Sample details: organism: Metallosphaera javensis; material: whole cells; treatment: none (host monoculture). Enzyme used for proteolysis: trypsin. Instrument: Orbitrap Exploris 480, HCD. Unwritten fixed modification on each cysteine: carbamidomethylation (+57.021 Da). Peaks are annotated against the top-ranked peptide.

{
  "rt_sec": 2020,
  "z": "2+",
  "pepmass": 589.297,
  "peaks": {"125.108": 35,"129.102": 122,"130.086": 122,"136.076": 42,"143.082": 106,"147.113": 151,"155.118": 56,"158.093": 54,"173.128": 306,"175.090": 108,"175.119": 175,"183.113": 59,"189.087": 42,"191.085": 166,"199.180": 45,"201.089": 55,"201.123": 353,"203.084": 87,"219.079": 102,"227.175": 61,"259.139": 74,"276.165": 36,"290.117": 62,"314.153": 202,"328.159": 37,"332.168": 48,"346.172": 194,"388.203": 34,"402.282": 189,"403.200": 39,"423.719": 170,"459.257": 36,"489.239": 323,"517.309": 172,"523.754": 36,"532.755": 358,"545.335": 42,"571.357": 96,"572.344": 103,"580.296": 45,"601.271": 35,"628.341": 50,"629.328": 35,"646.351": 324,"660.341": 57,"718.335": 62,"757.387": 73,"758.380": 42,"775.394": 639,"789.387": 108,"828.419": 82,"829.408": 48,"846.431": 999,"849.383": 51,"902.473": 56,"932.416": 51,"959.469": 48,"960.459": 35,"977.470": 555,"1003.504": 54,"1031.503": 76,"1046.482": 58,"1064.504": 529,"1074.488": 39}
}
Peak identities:
147.11	y1
402.28	y3
517.31	y4
646.35	y5
775.39	y6
388.20	y6 2+
846.43	y7
423.72	y7 2+
977.47	y8
489.24	y8 2+
1064.50	y9
532.76	y9 2+
201.12	b2
332.17	b3
403.20	b4
932.42	b8
129.10	y1-H2O
130.09	y1-NH3
628.34	y5-H2O
629.33	y5-NH3
757.39	y6-H2O
828.42	y7-H2O
829.41	y7-NH3
959.47	y8-H2O
523.75	y9-H2O 2+
183.11	b2-H2O
314.15	b3-H2O
173.13	a2
580.30	p-H2O 2+
175.09	int MA-CO
191.09	int SM-CO
201.09	int AE
203.08	int MA
219.08	int SM
290.12	int SMA
First choice: LSMAEEDRVK
Probability correct: 0.99
Chemical formula: C48H84N14O18S | Calculated monoisotopic mass: 1176.5809 Da | Intensity explained: 78% | Backbone bonds with an ion: 9 of 9 | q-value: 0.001 | Measured neutral mass: 1176.579 Da | Order not fixed by the main ion series: none